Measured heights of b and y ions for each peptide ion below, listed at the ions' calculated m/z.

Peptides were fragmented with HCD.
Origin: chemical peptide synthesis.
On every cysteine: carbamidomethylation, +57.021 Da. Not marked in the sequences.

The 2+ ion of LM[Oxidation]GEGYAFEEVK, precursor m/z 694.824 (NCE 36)
147.113 53 [y1]
246.181 69 [y2]
261.127 65 [b2]
318.148 30 [b3]
375.224 36 [y3]
447.191 6 [b4]
504.266 57 [y4]
651.335 71 [y5]
667.276 2 [b6]
722.372 80 [y6]
738.313 5 [b7]
885.435 21 [y7]
942.457 80 [y8]
1071.499 16 [y9]
1128.521 100 [y10]
1275.556 4 [y11]

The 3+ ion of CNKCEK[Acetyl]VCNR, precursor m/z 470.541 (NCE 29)
175.119 7 [y1]
225.100 5 [y3++]
274.634 5 [y4++]
275.081 6 [b2]
289.162 12 [y2]
359.687 5 [y5++]
403.176 6 [b3]
431.681 17 [b6++]
449.193 100 [y3]
481.215 1 [b7++]
504.223 1 [y7++]
548.261 80 [y4]
563.206 7 [b4]
568.271 18 [y8++]
625.292 11 [y9++]
692.249 23 [b5]
718.366 18 [y5]
847.409 8 [y6]
862.355 8 [b6]
1007.440 7 [y7]

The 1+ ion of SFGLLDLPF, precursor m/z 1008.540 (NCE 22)
263.139 12 [y2]
292.129 2 [b3]
376.223 7 [y3]
405.213 7 [b4]
491.250 2 [y4]
518.297 12 [b5]
604.334 3 [y5]
633.324 44 [b6]
746.408 100 [b7]
774.440 2 [y7]
843.461 4 [b8]

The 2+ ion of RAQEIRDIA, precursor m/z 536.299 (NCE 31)
203.139 3 [y2]
228.146 2 [b2]
356.204 6 [b3]
377.720 18 [b6++]
435.233 100 [b7++]
458.248 3 [y8++]
474.267 3 [y4]
485.247 44 [b4]
491.775 17 [b8++]
587.351 42 [y5]
598.331 17 [b5]
716.394 4 [y6]
844.452 11 [y7]
915.489 22 [y8]

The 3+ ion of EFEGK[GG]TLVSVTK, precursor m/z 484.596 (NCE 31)
147.113 16 [y1]
248.160 46 [y2]
267.168 6 [y5++]
277.118 6 [b2]
347.229 11 [y3]
434.261 86 [y4]
495.303 5 [y8++]
523.814 3 [y9++]
533.329 100 [y5]
646.413 27 [y6]
705.320 3 [b5]
747.461 25 [y7]
806.368 2 [b6]

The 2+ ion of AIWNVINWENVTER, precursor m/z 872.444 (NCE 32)
175.119 12 [y1]
185.128 8 [b2]
304.162 5 [y2]
371.208 10 [b3]
405.209 19 [y3]
485.251 22 [b4]
504.278 6 [y4]
584.319 26 [b5]
618.321 24 [y5]
697.403 3 [b6]
747.363 27 [y6]
933.442 33 [y7]
997.525 1 [b8]
1047.485 79 [y8]
1160.569 100 [y9]
1259.638 23 [y10]
1373.681 26 [y11]
1559.760 7 [y12]

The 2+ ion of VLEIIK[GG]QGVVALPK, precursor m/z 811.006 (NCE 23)
244.166 12 [y2]
342.202 3 [b3]
357.250 3 [y3]
428.287 2 [y4]
455.286 4 [b4]
527.355 2 [y5]
568.370 3 [b5]
583.866 1 [y10++]
640.408 4 [y11++]
683.445 4 [y7]
704.930 4 [y12++]
761.472 1 [y13++]
811.504 100 [y8]
938.567 2 [b7]
1053.641 6 [y9]
1166.726 4 [y10]
1264.762 2 [b11]
1377.846 9 [b12]

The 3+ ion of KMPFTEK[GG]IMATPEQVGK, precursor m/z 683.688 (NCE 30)
147.113 11 [y1]
204.134 13 [y2]
260.143 28 [b2]
303.203 10 [y3]
329.182 17 [y6++]
379.706 4 [y7++]
431.261 9 [y4]
488.750 7 [b7++]
545.292 11 [b8++]
560.304 4 [y5]
646.331 7 [b10++]
657.357 100 [y6]
658.356 30 [y11++]
734.354 9 [b6]
745.381 3 [b12++]
758.404 45 [y7]
773.401 4 [y13++]
829.441 63 [y8]
895.461 34 [y15++]
960.482 66 [y9]
976.492 16 [b7]
1073.566 18 [y10]
1089.576 12 [b8]
1315.704 4 [y11]

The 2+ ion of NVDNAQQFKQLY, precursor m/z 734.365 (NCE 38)
182.081 80 [y1]
214.119 100 [b2]
295.165 26 [y2]
329.146 37 [b3]
423.224 9 [y3]
443.188 17 [b4]
514.226 37 [b5]
551.319 46 [y4]
642.284 11 [b6]
698.387 14 [y5]
770.343 9 [b7]
826.446 6 [y6]
917.411 11 [b8]
1045.506 6 [b9]
1173.565 11 [b10]
1254.611 3 [y10]